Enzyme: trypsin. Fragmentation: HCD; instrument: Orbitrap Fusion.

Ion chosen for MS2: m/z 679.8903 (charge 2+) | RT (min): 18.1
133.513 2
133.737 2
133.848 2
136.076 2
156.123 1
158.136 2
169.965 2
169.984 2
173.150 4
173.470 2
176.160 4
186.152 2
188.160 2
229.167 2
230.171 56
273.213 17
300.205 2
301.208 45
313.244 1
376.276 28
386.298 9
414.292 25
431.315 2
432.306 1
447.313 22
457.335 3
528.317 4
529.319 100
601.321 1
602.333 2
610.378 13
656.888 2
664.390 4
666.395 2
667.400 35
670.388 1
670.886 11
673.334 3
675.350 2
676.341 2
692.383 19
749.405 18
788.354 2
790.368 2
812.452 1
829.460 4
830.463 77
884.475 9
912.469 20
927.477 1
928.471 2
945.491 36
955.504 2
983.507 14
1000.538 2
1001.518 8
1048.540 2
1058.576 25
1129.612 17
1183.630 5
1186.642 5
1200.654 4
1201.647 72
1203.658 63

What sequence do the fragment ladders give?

The neutral mass is 1357.766 Da for the 2+ precursor at m/z 679.8903.

The y-ion series, read from the C-terminus, with a start of 19.018 (water plus a proton):
y1 376.276: +357.258 = K(+229.16)
y2 447.313: +71.037 = A
y3 610.378: +163.065 = Y
y4 667.400: +57.022 = G
y5 830.463: +163.063 = Y
y6 945.491: +115.028 = D
y7 1058.576: +113.085 = L/I
From: last y ion; to: whole peptide (MH+); difference: 300.20 = A with the terminal +229.16

b series read N-terminus first; origin at a proton (1.007):
b1 301.208: +300.201 = A with the terminal +229.16
b2 414.292: +113.084 = L/I
b3 529.319: +115.027 = D
b4 692.383: +163.064 = Y
b5 749.405: +57.022 = G
b6 912.469: +163.064 = Y
b7 983.507: +71.038 = A
What remains between the final b ion and the whole peptide (MH+, less water)? 357.26 = K(+229.16)

Peptide match [TMT6plex]-AIDYGYAK[TMT6plex]; calc. mass 1357.765 Da. Caveat: nothing in these steps tells L from I.

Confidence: 0.99
Peak assignments:
- immonium Y, 136.076
- intact tag, 230.171
- a1, 273.213
- b1, 301.208
- y1, 376.276
- a2, 386.298
- b2, 414.292
- y2, 447.313
- b3, 529.319
- y3, 610.378
- a4, 664.390
- y4, 667.400
- prec-H2O²⁺, 670.886
- b4, 692.383
- b5, 749.405
- y5, 830.463
- a6, 884.475
- b6, 912.469
- y6-H2O, 927.477
- y6-NH3, 928.471
- y6, 945.491
- b7, 983.507
- y7, 1058.576